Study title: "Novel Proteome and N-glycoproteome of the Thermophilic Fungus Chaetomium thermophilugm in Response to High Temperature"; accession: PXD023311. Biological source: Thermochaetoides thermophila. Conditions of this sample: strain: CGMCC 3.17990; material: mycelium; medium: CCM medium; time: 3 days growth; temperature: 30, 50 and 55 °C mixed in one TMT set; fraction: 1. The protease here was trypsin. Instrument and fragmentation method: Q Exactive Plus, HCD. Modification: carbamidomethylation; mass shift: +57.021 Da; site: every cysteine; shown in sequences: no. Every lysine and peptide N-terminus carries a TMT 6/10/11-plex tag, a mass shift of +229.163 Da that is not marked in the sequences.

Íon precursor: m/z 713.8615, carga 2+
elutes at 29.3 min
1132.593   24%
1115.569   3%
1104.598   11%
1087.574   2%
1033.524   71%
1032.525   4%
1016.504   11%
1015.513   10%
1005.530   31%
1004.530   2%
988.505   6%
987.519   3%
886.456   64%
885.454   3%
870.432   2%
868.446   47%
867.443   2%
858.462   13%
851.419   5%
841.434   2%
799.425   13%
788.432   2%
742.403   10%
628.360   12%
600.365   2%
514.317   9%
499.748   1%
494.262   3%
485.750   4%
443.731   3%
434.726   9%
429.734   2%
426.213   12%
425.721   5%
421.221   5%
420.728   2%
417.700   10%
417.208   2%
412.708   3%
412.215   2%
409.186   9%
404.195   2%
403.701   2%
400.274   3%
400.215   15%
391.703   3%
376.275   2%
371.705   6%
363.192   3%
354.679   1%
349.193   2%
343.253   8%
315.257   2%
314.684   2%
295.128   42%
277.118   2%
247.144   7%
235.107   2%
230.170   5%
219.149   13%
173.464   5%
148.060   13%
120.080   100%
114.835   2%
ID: IGNNNGSFVFE
Confidence: very high
Competing matches: none
Modifications: only the fixed ones
Formula: C61[13C]4H96N15[15N]O20
Error: -0.5 ppm
Intensity explained: 78%
Cleavages seen: 10 of 10
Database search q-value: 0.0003
Source protein: Cyanovirin-N domain-containing protein (CTHT_0021100, G0S3H9)
Taxon: Chaetomium thermophilum
Neutral mass: 1425.708 Da
Residues whose order the peaks leave open: none
Matched peaks:
Imm-F	120.080
y1	148.060
internal FV-CO	219.149
tag ion	230.170
internal SF	235.107
internal FV	247.144
y2-H2O	277.118
y2	295.128
a1	315.257
b1	343.253
b2	400.274
b3	514.317
a4	600.365
b4	628.360
b5	742.403
b6	799.425
a7	858.462
b7-H2O	868.446
b7	886.456
a8	1005.530
b8-H2O	1015.513
b8-NH3	1016.504
b8	1033.524
a9	1104.598
b9-NH3	1115.569
b9	1132.593